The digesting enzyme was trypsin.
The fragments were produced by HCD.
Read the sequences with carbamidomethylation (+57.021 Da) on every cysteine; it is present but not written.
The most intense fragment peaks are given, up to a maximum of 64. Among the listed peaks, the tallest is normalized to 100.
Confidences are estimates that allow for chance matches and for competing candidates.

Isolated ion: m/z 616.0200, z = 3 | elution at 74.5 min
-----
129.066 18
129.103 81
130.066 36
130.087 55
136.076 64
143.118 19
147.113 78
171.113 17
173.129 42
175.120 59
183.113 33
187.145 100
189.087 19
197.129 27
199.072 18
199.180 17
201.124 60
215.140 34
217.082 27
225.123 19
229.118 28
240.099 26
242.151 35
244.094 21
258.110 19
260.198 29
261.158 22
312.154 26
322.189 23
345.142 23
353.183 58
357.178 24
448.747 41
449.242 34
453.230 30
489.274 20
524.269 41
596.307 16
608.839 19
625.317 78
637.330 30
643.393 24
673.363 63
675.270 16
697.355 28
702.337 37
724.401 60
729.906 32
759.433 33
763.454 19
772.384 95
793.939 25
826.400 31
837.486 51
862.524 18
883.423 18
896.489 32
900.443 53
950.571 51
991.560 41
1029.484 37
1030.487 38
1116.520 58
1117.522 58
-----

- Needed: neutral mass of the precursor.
  1845.038 Da, from (m/z − 1.00728) × 3.

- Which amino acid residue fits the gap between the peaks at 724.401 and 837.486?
  Subtraction gives 113.085, which matches the residue mass of leucine or isoleucine (L/I) (113.084).

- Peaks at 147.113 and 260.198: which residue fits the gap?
  The observed gap, 113.085, agrees with the residue mass of leucine or isoleucine (L/I), 113.084.

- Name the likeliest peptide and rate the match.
  PIRDIEIIHEELQLK (confident)

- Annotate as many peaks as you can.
  y1: 147.113
y2: 260.198
y6: 759.433
y7: 896.489
y7^2: 448.747
b6: 724.401
b7: 837.486
b8: 950.571
b10^2: 608.839
b11^2: 673.363
b12^2: 729.906
b13^2: 793.939
y1-H2O: 129.103
y1-NH3: 130.087
y8-H2O: 991.560
b3-H2O^2: 175.120

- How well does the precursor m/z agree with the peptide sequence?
  The theoretical m/z is 616.0193, which gives an error of +1.2 ppm.